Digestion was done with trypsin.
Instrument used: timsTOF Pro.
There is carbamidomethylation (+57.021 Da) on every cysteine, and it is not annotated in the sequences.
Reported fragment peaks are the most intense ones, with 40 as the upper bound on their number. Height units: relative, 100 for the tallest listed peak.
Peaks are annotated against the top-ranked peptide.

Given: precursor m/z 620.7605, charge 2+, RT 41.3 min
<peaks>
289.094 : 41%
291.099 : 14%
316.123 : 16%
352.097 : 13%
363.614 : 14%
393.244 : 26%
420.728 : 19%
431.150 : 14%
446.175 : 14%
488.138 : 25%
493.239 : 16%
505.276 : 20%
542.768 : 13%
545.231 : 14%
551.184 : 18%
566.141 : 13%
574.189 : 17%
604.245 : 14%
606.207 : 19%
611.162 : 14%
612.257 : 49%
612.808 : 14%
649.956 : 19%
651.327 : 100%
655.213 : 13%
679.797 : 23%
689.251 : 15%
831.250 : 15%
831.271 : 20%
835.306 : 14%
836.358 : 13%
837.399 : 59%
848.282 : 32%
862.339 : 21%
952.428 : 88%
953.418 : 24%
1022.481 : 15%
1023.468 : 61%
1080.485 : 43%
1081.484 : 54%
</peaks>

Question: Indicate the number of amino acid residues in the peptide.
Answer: 10 amino acid residues.

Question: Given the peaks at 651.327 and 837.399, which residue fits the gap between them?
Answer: gap=186.072; residue=tryptophan (W); residue mass=186.079

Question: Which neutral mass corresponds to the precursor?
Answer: 1239.506 Da, from (m/z − 1.00728) × 2.

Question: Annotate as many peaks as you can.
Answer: 393.24: y3 +FVK; 651.33: y5 +EE; 837.40: y6 +W; 952.43: y7 +D; 1023.47: y8 +A; 1080.49: y9 +G; 289.09: b3 +CGA; 848.28: b7; 612.26: precursor-NH3++; 316.12: internal WE; 431.15: internal DWE; 1081.48: y9 isotope

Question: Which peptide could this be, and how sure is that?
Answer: {"CGADWEEFVK": "secure"}

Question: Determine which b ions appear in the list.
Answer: b3 and b7.

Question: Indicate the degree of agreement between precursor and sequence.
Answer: By calculation the m/z is 620.7688, which means an error of -13.4 ppm.

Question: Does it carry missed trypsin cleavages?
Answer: No site was missed.

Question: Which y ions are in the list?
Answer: y3, y5, y6, y7, y8 and y9.